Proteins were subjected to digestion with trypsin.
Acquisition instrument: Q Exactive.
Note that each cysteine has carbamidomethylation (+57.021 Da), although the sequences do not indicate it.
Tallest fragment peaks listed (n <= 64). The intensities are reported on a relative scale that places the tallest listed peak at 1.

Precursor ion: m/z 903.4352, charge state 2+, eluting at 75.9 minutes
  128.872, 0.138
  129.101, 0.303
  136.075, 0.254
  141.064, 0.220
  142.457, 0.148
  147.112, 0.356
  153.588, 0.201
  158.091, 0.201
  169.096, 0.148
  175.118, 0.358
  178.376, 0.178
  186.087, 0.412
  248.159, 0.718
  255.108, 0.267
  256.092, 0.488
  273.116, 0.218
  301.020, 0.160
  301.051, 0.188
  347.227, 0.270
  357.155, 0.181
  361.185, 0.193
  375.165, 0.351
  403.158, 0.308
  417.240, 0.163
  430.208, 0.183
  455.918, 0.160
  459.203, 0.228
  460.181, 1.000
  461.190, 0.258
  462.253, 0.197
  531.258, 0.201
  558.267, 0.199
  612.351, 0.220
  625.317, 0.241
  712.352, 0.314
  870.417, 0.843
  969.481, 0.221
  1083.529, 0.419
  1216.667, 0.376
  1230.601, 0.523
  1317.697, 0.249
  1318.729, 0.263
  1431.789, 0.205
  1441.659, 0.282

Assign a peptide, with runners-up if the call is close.
QGSFGVFNVSASYDVTK
Confidence in the match: confident

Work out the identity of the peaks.
129.101,y1-H2O+
136.075,Imm-Y
147.112,y1+
158.091,a2+
186.087,b2+
248.159,y2+
255.108,b3-H2O+
256.092,b3-NH3+
273.116,b3+
347.227,y3+
361.185,VFN internal
403.158,b4-NH3+
460.181,b5-NH3+
462.253,y4+
558.267,b6-H2O+
625.317,y5+
712.352,y6+
870.417,y8+
969.481,y9+
1083.529,y10+
1230.601,y11+